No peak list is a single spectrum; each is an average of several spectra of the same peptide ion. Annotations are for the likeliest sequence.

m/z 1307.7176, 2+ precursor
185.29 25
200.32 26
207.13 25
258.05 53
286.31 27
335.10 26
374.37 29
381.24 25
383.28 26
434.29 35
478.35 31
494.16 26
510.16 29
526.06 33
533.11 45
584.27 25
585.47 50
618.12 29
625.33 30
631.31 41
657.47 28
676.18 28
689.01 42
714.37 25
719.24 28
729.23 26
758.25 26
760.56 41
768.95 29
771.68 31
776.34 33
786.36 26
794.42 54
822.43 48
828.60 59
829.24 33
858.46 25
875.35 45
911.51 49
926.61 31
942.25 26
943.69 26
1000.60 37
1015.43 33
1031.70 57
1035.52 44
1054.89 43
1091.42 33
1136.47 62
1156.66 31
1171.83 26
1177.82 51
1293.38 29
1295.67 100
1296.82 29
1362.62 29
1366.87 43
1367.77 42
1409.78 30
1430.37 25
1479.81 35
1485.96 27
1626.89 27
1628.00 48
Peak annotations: 585.47 = y5, 771.68 = y6 +W, 828.60 = y7 +G, 1000.60 = y9 +AT, 1295.67 = y12 +PVV, 1366.87 = y13 +A, 1479.81 = y14 +I, 1626.89 = y15 +F, 533.11 = b5, 875.35 = b9, 786.36 = b8-18, 858.46 = b9-17, 207.13 = a2, 1296.82 = y12 iso1, 1367.77 = y13 iso1
Candidate peptides:
- SFVAQGVDAIFIAPVVATGWEPVLK - 90%
Chemical formula: C125H192N28O33 | Monoisotopic mass: 2613.4207 Da | Matched intensity: 27% | Backbone bonds with an ion: 10 of 24 | Organism: Escherichia coli | Residues whose order the peaks leave open: S1-Q5, G6-A9, P14-V16, A17-T18, E21-K25

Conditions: organism=Escherichia coli. Fragmentation was carried out by HCD. Fragments were measured at unit resolution, so match them within 0.5 m/z.